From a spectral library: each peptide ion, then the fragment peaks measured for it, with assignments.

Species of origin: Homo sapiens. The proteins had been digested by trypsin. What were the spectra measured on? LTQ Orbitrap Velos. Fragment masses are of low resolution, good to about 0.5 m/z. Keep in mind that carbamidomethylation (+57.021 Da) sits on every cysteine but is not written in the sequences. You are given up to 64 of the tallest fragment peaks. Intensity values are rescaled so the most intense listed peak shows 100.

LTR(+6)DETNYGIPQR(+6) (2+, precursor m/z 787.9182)
• 313.2, 7%
• 345.1, 3%
• 372.1, 3%
• 377.2, 3% <b3>
• 389.2, 12% <y3-NH3>
• 395.2, 5%
• 406.2, 24% <y3>
• 407.3, 4% <y3 isotope>
• 427.2, 6% <y7++>
• 448.2, 13%
• 450.2, 6%
• 476.2, 29%
• 492.3, 13% <b4>
• 493.2, 4% <b4 isotope>
• 519.2, 11% <y4>
• 540.2, 4%
• 547.2, 40%
• 560.3, 4%
• 561.3, 6%
• 576.3, 11% <y5>
• 593.3, 5% <a5>
• 616.2, 11%
• 621.3, 13% <b5>
• 622.3, 5% <b5 isotope>
• 634.2, 24%
• 652.3, 14%
• 672.4, 26%
• 673.3, 16%
• 680.9, 14% <y11++>
• 682.0, 5%
• 739.3, 16% <y6>
• 748.2, 15%
• 765.9, 41%
• 769.4, 24%
• 770.4, 100%
• 771.3, 34%
• 779.1, 74% <p-H2O++>
• 779.9, 19%
• 836.4, 6%
• 837.3, 5%
• 853.4, 5% <y7>
• 854.5, 2% <y7 isotope>
• 954.4, 22% <y8>
• 955.4, 9% <y8 isotope>
• 956.5, 2%
• 999.4, 3% <b8>
• 1039.4, 2% <b9-NH3>
• 1056.4, 7% <b9>
• 1057.4, 3% <b9 isotope>
• 1065.4, 2% <y9-H2O>
• 1083.4, 17% <y9>
• 1084.4, 8% <y9 isotope>
• 1141.5, 15% <a10>
• 1142.6, 8%
• 1169.5, 38% <b10>
• 1170.5, 18% <b10 isotope>
• 1171.5, 6%
• 1180.4, 5% <y10-H2O>
• 1198.4, 13% <y10>
• 1199.4, 7% <y10 isotope>
• 1394.6, 7% <b12>
• 1395.6, 5% <b12 isotope>
• 1396.5, 2%
• 1412.6, 2%
ID confidence: high

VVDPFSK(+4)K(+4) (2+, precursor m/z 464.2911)
• 171.1, 31% <a2>
• 172.2, 2%
• 181.1, 4% <b2-H2O>
• 185.1, 4%
• 195.0, 3%
• 199.1, 23% <b2>
• 200.0, 4%
• 213.0, 3%
• 215.1, 2%
• 220.1, 3%
• 227.1, 2%
• 231.1, 2%
• 235.1, 2%
• 237.1, 3%
• 238.1, 2%
• 242.1, 3%
• 248.2, 2%
• 251.1, 4%
• 252.1, 30%
• 264.2, 6%
• 294.1, 4%
• 307.8, 14% <y5++>
• 314.1, 34% <b3>
• 315.1, 5%
• 332.2, 6%
• 349.2, 7%
• 351.2, 5%
• 364.4, 8%
• 365.3, 24% <y6++>
• 430.9, 19%
• 445.3, 21%
• 446.2, 40%
• 447.2, 19%
• 452.3, 19%
• 454.5, 47%
• 455.3, 40%
• 457.5, 25%
• 517.4, 3% <y4>
• 520.5, 3%
• 540.4, 4%
• 569.4, 6%
• 577.4, 23%
• 579.3, 5%
• 596.4, 7% <y5-H2O>
• 613.3, 19%
• 614.3, 75% <y5>
• 615.3, 23% <y5 isotope>
• 626.3, 5%
• 697.4, 6%
• 701.3, 6%
• 711.4, 5% <y6-H2O>
• 712.3, 4%
• 727.3, 5%
• 728.4, 23%
• 729.4, 100% <y6>
• 730.4, 34% <y6 isotope>
• 777.4, 3% <b7>
• 788.3, 3%
• 789.4, 3%
• 795.4, 4%
• 796.4, 2%
• 827.4, 2%
• 828.4, 8% <y7>
• 829.4, 3% <y7 isotope>
ID confidence: high

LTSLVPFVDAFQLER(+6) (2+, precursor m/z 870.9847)
• 284.1, 2%
• 383.2, 2%
• 395.2, 1%
• 397.2, 2% <b4-H2O>
• 401.2, 2%
• 415.2, 2%
• 451.2, 1%
• 468.2, 1%
• 469.2, 1%
• 478.2, 3%
• 486.3, 3% <a5>
• 496.2, 10% <b5-H2O>
• 502.2, 1%
• 514.2, 12% <b5>
• 515.3, 1% <b5 isotope>
• 614.3, 5% <y10++>
• 626.2, 1%
• 663.8, 2%
• 698.3, 1% <y5>
• 725.2, 1%
• 754.9, 2%
• 757.2, 1%
• 758.3, 1%
• 763.7, 1%
• 769.4, 2% <y6>
• 795.0, 1%
• 839.5, 2%
• 852.4, 6%
• 853.3, 6%
• 854.4, 2%
• 857.4, 2% <b8>
• 861.1, 2%
• 884.4, 6% <y7>
• 903.0, 2%
• 941.2, 1%
• 942.2, 1%
• 978.6, 1%
• 979.4, 1%
• 983.4, 2%
• 1007.8, 4%
• 1008.5, 2%
• 1034.1, 1%
• 1055.7, 1%
• 1061.7, 2%
• 1079.1, 1%
• 1094.5, 1%
• 1130.4, 2%
• 1140.4, 4%
• 1141.4, 1%
• 1223.4, 1%
• 1224.5, 2%
• 1225.5, 2%
• 1226.5, 7%
• 1227.5, 100% <y10>
• 1228.5, 22% <y10 isotope>
• 1326.5, 4% <y11>
ID confidence: high

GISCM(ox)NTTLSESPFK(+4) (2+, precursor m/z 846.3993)
• 395.2, 20% <y3>
• 478.3, 11%
• 481.3, 6%
• 482.3, 35% <y4>
• 543.3, 7%
• 557.4, 16%
• 560.3, 17%
• 610.3, 6%
• 611.3, 22% <y5>
• 620.4, 8%
• 624.2, 12%
• 625.0, 10%
• 671.3, 13%
• 694.4, 17%
• 695.3, 16%
• 697.5, 20%
• 698.4, 60% <y6>
• 717.7, 44% <y12++>
• 751.5, 27%
• 752.5, 46% <y13-H2O++>
• 760.6, 51%
• 761.3, 100% <y13++>
• 770.5, 19%
• 811.4, 23% <y7>
• 814.5, 18%
• 827.6, 29%
• 828.5, 68%
• 834.6, 15%
• 836.7, 49%
• 837.5, 24%
• 881.4, 6% <b8>
• 883.5, 10%
• 909.5, 6%
• 912.5, 33% <y8>
• 939.7, 13%
• 970.5, 25%
• 976.4, 19% <b9-H2O>
• 977.4, 14%
• 989.6, 17%
• 994.4, 18% <b9>
• 1007.5, 16%
• 1013.5, 19% <y9>
• 1020.5, 11%
• 1081.6, 7% <b10>
• 1084.6, 9%
• 1094.5, 16%
• 1107.6, 24%
• 1108.6, 13%
• 1127.6, 30% <y10>
• 1133.5, 13%
• 1134.5, 10%
• 1178.6, 12%
• 1179.6, 8%
• 1192.5, 14% <b11-H2O>
• 1193.5, 7%
• 1210.5, 18% <b11>
• 1272.6, 7%
• 1273.6, 6%
• 1274.6, 20% <y11>
• 1279.5, 10% <b12-H2O>
• 1280.5, 11% <b12-NH3>
• 1297.5, 16% <b12>
• 1348.7, 7%
• 1541.5, 6%
ID confidence: high